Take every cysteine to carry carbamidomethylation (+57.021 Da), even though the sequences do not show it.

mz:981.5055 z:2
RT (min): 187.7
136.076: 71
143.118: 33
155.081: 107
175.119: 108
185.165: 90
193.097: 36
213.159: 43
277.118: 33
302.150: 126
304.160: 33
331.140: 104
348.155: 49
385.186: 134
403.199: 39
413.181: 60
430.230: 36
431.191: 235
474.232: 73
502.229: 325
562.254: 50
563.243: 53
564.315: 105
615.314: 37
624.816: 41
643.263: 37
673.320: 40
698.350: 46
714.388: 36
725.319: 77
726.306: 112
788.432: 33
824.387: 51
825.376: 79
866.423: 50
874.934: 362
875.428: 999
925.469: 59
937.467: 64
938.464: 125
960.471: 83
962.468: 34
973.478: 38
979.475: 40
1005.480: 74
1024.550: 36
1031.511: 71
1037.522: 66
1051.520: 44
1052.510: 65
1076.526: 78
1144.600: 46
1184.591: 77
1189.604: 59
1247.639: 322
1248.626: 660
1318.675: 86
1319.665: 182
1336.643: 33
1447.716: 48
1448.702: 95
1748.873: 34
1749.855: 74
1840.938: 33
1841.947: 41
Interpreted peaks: 175.12 [y1], 563.24 [y5], 726.31 [y6], 825.38 [y7], 938.46 [y8], 1052.51 [y9], 1248.63 [y11], 624.82 [y11(2+)], 1319.67 [y12], 1448.70 [y13], 1749.86 [y16], 875.43 [y16(2+)], 213.16 [b2], 714.39 [b7], 1024.55 [b10], 866.42 [y16-H2O(2+)], 185.17 [a2], 155.08 [int. PG], 277.12 [int. FE], 302.15 [int. PGF], 348.16 [int. FEA], 431.19 [int. PGFE], 502.23 [int. PGFEA], 136.08 [Imm-Y]
Suggested sequence: LVPGFEAPVNLVYSEGN[+0.9840]R (confidence 90%)
Calculated mass: 1960.9894 Da
Bonds covered: 10 of 17
Precursor neutral mass: 1960.996 Da
Residues the ladder does not order: L1-V2, P3-F5, P8-V9, S14-N17

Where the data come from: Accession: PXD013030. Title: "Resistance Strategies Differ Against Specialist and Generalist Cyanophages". Experimental condition: organism: Synechococcus; treatment: cyanophage infection. Protein cleavage by trypsin. The mass spectrometer used was Q Exactive, with HCD as the fragmentation method.